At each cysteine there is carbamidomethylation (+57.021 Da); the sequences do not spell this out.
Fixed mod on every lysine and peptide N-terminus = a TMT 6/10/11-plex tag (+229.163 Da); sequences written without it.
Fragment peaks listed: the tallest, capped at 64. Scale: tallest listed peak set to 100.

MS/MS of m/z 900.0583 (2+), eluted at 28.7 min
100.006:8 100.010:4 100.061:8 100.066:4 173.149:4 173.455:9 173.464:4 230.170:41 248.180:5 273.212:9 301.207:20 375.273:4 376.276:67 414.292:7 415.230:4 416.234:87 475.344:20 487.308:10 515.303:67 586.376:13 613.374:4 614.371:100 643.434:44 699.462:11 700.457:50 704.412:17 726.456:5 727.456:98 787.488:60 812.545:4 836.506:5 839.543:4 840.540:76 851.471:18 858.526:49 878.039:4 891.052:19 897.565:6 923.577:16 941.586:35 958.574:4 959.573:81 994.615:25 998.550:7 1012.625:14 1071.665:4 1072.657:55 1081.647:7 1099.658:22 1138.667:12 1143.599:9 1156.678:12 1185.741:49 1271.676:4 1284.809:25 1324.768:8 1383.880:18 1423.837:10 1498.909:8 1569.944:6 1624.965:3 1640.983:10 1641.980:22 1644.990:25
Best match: ADVVLLTASGPAVK, 99%
Error: +2.8 ppm; Matched intensity: 85%; Bond coverage: 12 of 13; Organism: Homo sapiens; Observed mass: 1798.102 Da
Labelled peaks:
230.170	whole tag
273.212	a1
301.207	b1
376.276	y1
416.234	b2
475.344	y2
487.308	a3
515.303	b3
586.376	a4
614.371	b4
643.434	y4
699.462	a5
700.457	y5
727.456	b5
787.488	y6
812.545	a6
840.540	b6
858.526	y7
891.052	parent-H2O^2
923.577	b7-H2O
941.586	b7
959.573	y8
994.615	b8-H2O
1012.625	b8
1071.665	a9
1072.657	y9
1081.647	b9-H2O
1099.658	b9
1138.667	b10-H2O
1156.678	b10
1185.741	y10
1284.809	y11
1324.768	b12
1383.880	y12
1423.837	b13
1498.909	y13

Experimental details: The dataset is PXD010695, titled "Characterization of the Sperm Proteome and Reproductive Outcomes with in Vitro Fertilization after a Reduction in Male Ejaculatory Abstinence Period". The sample is from Homo sapiens. Conditions of this sample: material: sperm from semen; clinical group: normal. The sample was digested using trypsin. Instrument: Orbitrap Fusion, HCD.